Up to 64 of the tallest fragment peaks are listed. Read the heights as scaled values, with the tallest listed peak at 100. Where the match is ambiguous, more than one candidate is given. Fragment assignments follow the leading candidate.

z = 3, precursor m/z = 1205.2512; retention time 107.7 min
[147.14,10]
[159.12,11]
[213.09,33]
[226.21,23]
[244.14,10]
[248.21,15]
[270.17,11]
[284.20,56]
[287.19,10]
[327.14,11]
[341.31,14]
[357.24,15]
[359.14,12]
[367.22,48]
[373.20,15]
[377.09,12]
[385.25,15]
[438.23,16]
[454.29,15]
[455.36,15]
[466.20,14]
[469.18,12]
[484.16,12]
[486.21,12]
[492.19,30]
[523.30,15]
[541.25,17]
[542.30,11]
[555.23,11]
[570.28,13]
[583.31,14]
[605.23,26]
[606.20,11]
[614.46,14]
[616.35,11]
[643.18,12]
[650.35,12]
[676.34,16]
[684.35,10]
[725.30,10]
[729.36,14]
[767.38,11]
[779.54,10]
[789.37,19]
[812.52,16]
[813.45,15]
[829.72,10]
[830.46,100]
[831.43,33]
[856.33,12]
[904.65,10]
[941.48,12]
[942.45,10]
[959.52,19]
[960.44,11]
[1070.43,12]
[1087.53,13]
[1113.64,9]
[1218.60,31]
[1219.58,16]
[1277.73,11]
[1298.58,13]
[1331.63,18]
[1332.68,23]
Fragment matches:
  147.14 y1
  248.21 y2
  377.09 y3
  492.19 y4
  605.23 y5
  367.22 y6²⁺
  830.46 y7
  959.52 y8
  1087.53 y9
  1218.60 y10
  1331.63 y11
  373.20 b4
  486.21 b5
  729.36 b7
  941.48 y8-H2O
  583.31 b6-H2O
  606.20 y5 iso1
  831.43 y7 iso1
  960.44 y8 iso1
  1219.58 y10 iso1
Proposed peptides:
  IMAGLDQPNNGDAFLAPDATVGILMQEPQLDETK as its M+1 isotope, 90%
Mods: none
Elemental formula: C156H250N40O54S2
Intensity explained: 42%
Order taken from the database: I1-G4, D6-Q7, P8-I23

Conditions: The sample was taken from Mycolicibacterium smegmatis. Experimental condition: material: whole cells; medium: Middlebrook 7H9; time: mid-exponential phase (OD600 0.8); genotype: nagA deletion mutant. Proteins were digested with trypsin. Acquisition was done on Orbitrap Fusion. The fragment scans are low resolution (about ±0.5 m/z).